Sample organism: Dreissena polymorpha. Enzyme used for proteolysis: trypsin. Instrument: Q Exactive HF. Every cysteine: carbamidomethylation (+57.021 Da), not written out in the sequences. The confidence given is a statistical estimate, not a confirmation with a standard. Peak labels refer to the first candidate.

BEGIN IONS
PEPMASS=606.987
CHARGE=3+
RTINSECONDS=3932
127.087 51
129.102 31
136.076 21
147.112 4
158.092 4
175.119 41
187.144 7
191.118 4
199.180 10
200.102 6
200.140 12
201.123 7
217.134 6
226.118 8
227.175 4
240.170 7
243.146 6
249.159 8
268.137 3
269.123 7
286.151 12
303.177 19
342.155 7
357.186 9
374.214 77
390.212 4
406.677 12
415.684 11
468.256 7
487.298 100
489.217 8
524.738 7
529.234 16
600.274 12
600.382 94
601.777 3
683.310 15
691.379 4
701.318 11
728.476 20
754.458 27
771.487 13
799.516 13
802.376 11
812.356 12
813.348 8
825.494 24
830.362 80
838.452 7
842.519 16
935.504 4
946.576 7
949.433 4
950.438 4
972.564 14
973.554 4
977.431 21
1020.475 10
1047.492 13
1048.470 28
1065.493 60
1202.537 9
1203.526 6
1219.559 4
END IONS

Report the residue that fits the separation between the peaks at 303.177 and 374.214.
They sit 71.037 apart, and that matches alanine (A) (residue mass 71.037).

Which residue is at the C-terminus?
Arginine (R)

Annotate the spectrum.
y1-NH3 (158.09), y1 (175.12), LL-CO internal (199.18), AQ internal (200.10), LL internal (227.18), AK(+43.01) internal (243.15), b2-NH3 (268.14), y2-NH3 (286.15), y2 (303.18), b6-H2O++ (342.16), y3-NH3 (357.19), y3 (374.21), FAK(+43.01) internal (390.21), b7-H2O++ (406.68), b7++ (415.68), y4 (487.30), b8++ (489.22), b9++ (524.74), b4 (529.23), b5 (600.27), y5 (600.38), b10-NH3++ (601.78), b6-H2O (683.31), b6 (701.32), y6-NH3 (754.46), y6 (771.49), b7-H2O (812.36), y7-NH3 (825.49), b7 (830.36), y7 (842.52), a8 (949.43), a8 isotope (950.44), y8-NH3 (972.56), b8 (977.43), a9 (1020.48), b9 (1048.47), b10-NH3 (1202.54), b10 (1219.56)

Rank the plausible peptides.
QREDATEFAK(+43.01)LLAQR
How sure: fairly confident, 90%

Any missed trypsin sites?
missed=1; after R2.

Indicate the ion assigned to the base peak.
At m/z 487.298: y4, corresponding to the last 4 residues (LAQR), charge 1+.

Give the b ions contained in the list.
b4, b5, b6, b7, b8, b9 and b10.

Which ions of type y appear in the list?
y1, y2, y3, y4, y5, y6 and y7.